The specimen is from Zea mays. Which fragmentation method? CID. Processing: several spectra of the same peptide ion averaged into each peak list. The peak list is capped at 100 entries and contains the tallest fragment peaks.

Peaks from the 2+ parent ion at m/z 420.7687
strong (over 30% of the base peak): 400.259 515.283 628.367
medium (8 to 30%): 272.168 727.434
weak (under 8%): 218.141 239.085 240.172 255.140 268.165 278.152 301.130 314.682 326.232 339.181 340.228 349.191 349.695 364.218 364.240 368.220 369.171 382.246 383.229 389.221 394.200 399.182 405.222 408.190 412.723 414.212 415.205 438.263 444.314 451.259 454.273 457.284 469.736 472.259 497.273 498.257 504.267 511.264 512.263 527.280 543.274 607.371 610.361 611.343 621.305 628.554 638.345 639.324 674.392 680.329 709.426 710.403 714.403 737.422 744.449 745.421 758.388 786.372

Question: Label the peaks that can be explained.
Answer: 272.168 y2 +PR, 400.259 y3 +K, 515.283 y4 +D, 628.367 y5 +I, 314.682 y5^2, 727.434 y6 +V, 364.218 y6^2, 326.232 b3 +LVI, 255.140 y2-17, 382.246 y3-18, 383.229 y3-17, 497.273 y4-18, 498.257 y4-17, 610.361 y5-18, 611.343 y5-17, 709.426 y6-18, 710.403 y6-17

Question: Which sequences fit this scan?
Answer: LVIDKPR
How sure: high

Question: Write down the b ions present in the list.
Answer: b3.